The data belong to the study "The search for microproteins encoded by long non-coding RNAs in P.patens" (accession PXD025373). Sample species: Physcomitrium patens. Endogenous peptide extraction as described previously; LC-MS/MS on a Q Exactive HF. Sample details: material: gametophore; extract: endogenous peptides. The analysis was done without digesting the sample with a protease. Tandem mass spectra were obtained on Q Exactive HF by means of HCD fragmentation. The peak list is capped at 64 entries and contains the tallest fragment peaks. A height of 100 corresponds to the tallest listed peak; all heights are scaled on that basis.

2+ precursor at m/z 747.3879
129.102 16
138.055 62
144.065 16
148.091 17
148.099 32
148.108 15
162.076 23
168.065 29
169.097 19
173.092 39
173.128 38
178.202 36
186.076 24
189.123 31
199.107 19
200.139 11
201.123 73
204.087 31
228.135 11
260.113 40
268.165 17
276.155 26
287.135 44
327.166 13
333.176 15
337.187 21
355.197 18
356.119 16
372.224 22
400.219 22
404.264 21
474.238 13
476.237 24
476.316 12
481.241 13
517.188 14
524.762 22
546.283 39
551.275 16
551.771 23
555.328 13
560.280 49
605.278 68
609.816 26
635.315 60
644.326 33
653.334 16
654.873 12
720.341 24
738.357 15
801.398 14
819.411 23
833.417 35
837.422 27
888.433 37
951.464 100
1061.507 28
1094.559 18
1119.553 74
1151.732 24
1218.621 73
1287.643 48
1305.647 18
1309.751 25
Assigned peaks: int PA at 169.097, b2 at 173.092, int IS-CO at 173.128, y2 at 189.123, int NI-CO at 200.139, int IS at 201.123, int NI at 228.135, int PAV at 268.165, y3 at 276.155, b3 at 287.135, int PAVS at 355.197, a4 at 372.224, b4 at 400.219, b10++ at 476.237, b11++ at 524.762, b12-H2O++ at 551.275, b12-NH3++ at 551.771, b12++ at 560.280, b13++ at 609.816, b14-H2O++ at 644.326, b14++ at 653.334, b8-H2O at 720.341, b8 at 738.357, b9-H2O at 819.411, b9 at 837.422, b10 at 951.464, y12 at 1094.559, b12 at 1119.553, b13 at 1218.621, b14-H2O at 1287.643, b14 at 1305.647
Suggested sequence: TANISGGHVNPAVSLG [0.99]
Molecular formula: C63H104N20O22
Precursor mass error: -1.4 ppm
Precursor neutral mass: 1492.761 Da